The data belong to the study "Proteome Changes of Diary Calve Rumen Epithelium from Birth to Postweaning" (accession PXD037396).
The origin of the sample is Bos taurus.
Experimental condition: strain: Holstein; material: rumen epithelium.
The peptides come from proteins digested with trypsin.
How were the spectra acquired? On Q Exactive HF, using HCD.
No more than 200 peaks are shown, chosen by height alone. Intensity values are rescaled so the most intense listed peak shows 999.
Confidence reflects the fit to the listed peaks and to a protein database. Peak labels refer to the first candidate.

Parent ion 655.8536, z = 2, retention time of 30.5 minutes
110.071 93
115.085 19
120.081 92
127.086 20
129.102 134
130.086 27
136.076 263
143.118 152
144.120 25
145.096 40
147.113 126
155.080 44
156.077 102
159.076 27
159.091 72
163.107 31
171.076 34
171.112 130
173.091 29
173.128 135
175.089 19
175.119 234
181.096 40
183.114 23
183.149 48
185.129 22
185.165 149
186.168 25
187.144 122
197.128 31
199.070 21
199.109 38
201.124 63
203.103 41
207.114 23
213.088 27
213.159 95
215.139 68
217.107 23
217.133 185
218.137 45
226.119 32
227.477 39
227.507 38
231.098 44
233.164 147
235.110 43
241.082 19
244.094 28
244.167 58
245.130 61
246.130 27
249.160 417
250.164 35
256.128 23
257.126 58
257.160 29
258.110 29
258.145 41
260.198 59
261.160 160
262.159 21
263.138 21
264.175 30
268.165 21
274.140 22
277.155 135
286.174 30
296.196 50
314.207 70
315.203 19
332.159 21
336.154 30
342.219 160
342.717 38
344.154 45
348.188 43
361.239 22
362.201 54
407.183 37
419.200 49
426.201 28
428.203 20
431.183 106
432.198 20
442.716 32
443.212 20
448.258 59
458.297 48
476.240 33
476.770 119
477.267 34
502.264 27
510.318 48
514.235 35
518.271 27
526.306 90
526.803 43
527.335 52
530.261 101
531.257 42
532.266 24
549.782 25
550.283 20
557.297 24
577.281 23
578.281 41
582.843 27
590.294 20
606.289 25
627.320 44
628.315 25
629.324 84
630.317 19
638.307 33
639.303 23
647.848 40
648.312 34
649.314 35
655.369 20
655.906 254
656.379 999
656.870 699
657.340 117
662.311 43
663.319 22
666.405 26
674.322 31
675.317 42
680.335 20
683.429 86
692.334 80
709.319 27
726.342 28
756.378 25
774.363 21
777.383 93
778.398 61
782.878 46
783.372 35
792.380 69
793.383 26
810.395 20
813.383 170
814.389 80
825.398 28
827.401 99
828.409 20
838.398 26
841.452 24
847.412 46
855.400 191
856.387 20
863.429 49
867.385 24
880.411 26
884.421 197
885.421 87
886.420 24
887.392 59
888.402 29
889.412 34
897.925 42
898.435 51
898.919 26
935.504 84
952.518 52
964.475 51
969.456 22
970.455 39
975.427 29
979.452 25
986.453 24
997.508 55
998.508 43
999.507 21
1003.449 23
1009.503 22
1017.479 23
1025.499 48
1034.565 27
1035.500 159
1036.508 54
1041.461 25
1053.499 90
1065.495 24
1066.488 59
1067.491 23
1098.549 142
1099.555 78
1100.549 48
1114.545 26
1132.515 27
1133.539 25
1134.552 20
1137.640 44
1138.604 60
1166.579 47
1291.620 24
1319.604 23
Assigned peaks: y(1)+ at 175.119 | y(4)+ at 514.235 | y(5)+ at 627.320 | y(7)+ at 813.383 | y(8)+ at 884.421 | y(8)++ at 442.716 | y(9)+ at 997.508 | y(10)+ at 1098.549 | y(10)++ at 549.782 | b(2)+ at 213.159 | b(3)+ at 314.207 | b(3)-H2O+ at 296.196 | a(2)+ at 185.165 | imm. H at 110.071 | a(2)+ iso1 at 186.168 | y(10)++ iso1 at 550.283 | y(7)+ iso1 at 814.389 | y(8)+ iso1 at 885.421 | y(8)+ iso2 at 886.420 | y(9)+ iso1 at 998.508 | y(9)+ iso2 at 999.507 | y(10)+ iso1 at 1099.555 | y(10)+ iso2 at 1100.549
Peptide matches: {"LVTLAGELSHDR": "near certain"}
PTMs: none | Calculated mass: 1309.6990 Da | Precursor mass error: -4.9 ppm | Intensity explained: 14% | Bond coverage: 7 of 11 | Protein: Elastin microfibril interfacer 3 (EMILIN3, F1N2E4) | Residues: 605-616 | Precursor neutral mass: 1309.693 Da | Stretches of unproven order: L1-V2, G6-E7, S9-D11
Apparently also in the isolation window: RFDVSSYPTLK (2+, m/z 656.85): y(1)+ at 147.113 | y(2)+ at 260.198 | b(3)+ at 419.200 | y(4)+ at 458.297 | b(4)+ at 518.271 | b(6)+ at 692.334 | b(7)+ at 855.400 | b(9)+ at 1053.499 | b(10)+ at 1166.579